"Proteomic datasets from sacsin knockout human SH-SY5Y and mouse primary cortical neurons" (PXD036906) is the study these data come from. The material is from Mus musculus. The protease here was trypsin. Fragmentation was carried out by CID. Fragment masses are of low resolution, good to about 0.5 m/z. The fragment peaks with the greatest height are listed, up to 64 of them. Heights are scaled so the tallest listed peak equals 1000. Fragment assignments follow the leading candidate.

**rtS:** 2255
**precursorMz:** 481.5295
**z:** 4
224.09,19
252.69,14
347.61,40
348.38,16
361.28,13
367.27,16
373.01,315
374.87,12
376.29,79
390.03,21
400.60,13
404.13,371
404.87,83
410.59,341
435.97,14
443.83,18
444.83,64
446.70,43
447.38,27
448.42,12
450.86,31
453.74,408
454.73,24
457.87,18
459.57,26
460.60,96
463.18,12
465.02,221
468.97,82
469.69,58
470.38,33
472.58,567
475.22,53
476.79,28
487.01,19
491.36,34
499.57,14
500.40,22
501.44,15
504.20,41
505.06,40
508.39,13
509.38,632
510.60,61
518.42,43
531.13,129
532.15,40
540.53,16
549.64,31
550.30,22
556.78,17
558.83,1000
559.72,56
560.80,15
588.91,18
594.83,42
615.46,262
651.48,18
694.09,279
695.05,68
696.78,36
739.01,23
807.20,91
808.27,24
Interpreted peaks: y1+ +K[+229.1629] 376.29, y7++ 509.38, y8++ +V 558.83, y8+++ 373.01, y9++ +I 615.46, y9+++ 410.59, y10++ +Y 696.78, y10+++ 465.02, b3+ +[+229.1629]-ETA 531.13, b4+ +Y 694.09, b5+ +I 807.20, b5++ 404.13, b6++ +V 453.74, b11++ 739.01, b3+ iso1 532.15, b4+ iso1 695.05, b5+ iso1 808.27
Possible peptides:
1. [+229.1629]-ETAYIVERPSTAK[+229.1629] (secure, 99%)
Precursor mass error: +0.5 ppm; Backbone bonds with an ion: 6 of 12; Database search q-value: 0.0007; Source protein: Bcl-2-associated transcription factor 1 (Bclaf1, Q8K019); Neutral mass: 1922.089 Da; Order not fixed by the main ion series: E1-A3, E7-T11